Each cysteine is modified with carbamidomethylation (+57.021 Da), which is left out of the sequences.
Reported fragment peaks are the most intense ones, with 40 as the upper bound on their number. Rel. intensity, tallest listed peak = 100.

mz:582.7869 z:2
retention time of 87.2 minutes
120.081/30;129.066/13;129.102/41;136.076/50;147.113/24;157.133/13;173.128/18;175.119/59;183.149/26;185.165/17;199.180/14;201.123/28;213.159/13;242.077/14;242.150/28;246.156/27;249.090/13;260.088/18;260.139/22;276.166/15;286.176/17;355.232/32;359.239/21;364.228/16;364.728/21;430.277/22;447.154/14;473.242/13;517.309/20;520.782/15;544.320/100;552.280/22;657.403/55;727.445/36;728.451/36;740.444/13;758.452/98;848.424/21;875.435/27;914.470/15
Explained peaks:
175.119	y1
246.156	y2
359.239	y3
430.277	y4
544.320	y5
657.403	y6
758.452	y7
260.088	b2
740.444	y7-H2O
242.077	b2-H2O
Candidate sequences:
- (carb)-DTM(ox)TINALAR (prob. 0.85)
Modified residues: carbamylation on the N-terminus and oxidation on M3
Molecular formula: C46H81N15O18S
Calculated mass: 1163.5605 Da
Precursor mass error: -1.1 ppm
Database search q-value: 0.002
Neutral mass: 1163.559 Da
Order not fixed by the main ion series: D1-T2

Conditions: Experimental condition: organism: human gut microbiota; material: fecal microbes (stool). Proteins were proteolysed with trypsin. Measured on Orbitrap Fusion (HCD).